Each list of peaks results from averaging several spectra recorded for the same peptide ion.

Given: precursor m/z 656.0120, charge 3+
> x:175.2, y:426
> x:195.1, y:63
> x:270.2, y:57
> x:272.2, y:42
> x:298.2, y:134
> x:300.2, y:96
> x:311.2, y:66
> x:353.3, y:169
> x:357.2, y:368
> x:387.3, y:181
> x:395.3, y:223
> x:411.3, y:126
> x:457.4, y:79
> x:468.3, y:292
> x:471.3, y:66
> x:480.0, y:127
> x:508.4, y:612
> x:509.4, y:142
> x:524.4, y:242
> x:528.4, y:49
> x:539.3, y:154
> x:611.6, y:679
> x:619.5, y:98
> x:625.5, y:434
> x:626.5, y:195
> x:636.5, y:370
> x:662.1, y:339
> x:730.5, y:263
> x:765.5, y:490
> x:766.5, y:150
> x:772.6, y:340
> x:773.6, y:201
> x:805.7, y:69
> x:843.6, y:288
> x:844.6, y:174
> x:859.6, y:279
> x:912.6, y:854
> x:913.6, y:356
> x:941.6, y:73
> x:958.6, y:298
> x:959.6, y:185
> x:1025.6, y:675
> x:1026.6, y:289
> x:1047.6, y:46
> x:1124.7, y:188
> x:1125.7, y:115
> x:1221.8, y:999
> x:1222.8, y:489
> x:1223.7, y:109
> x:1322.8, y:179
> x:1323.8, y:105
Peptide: LNEMGVTPVLFEQPVHR [0.99]
Monoisotopic mass: 1965.0142 Da
Interpreted peaks:
  175.2 y1+
  357.2 b3+
  411.3 y3+
  508.4 y4+
  509.4 y4+ isotope
  611.6 y10++
  619.5 y5-NH3+
  636.5 y5+
  662.1 y11++
  765.5 y6+
  766.5 y6+ isotope
  805.7 y14++
  912.6 y7+
  913.6 y7+ isotope
  941.6 b9+
  1025.6 y8+
  1026.6 y8+ isotope
  1124.7 y9+
  1125.7 y9+ isotope
  1221.8 y10+
  1222.8 y10+ isotope
  1322.8 y11+
  1323.8 y11+ isotope

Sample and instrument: Sample origin: Zea mays. Fragmentation by HCD. Fragments were measured at unit resolution, so match them within 0.5 m/z.